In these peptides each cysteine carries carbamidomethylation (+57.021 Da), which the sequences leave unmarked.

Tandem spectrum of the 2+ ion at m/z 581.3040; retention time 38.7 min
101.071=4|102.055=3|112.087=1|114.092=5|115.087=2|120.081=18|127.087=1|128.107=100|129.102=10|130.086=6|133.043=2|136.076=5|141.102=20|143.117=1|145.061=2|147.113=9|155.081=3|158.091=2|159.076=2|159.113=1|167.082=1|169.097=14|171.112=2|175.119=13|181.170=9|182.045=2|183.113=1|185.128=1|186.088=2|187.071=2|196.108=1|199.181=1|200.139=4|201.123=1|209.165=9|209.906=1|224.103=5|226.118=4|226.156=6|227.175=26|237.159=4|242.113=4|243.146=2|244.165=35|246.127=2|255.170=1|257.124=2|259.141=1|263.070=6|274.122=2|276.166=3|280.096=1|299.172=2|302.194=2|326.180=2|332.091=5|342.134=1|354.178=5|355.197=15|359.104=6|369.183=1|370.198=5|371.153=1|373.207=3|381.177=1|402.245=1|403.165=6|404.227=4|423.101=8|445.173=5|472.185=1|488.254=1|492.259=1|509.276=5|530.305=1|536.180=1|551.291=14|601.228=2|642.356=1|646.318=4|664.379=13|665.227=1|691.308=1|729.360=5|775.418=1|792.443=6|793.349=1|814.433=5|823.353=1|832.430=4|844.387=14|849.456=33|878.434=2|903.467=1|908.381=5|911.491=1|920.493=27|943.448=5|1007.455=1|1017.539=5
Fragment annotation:
849.456	y7
920.493	y8
120.081	imm F
551.291	y4
175.119	y1
664.379	y5
792.443	y6
509.276	y9(2+)
224.103	b3-H2O
354.178	internal PAGQ
1017.539	y9
101.071	imm Q
226.118	internal PAG
832.430	y7-NH3
242.113	b3
404.227	y3
276.166	y2
158.091	y1-NH3
257.124	internal AGQ
299.172	internal GQL
145.061	b2
775.418	y6-NH3
903.467	y8-NH3
259.141	y2-NH3
112.087	imm R-NH3
Likeliest peptide: GSPAGQLFQTR
Assignment confidence: very high, 99%
PTMs: none
Elemental formula: C50H80N16O16
Precursor mass error: -0.3 ppm
Matched intensity: 29%
Neutral mass: 1160.593 Da
Order taken from the database: G1-S2

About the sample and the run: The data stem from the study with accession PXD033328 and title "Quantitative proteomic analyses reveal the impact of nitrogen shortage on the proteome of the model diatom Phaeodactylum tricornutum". The sample material stems from Phaeodactylum tricornutum. Sample conditions: strain: Pt1 CCMP2561; material: cells; time: 7 days. The digestion used trypsin. Data were collected with HCD fragmentation on Q Exactive HF.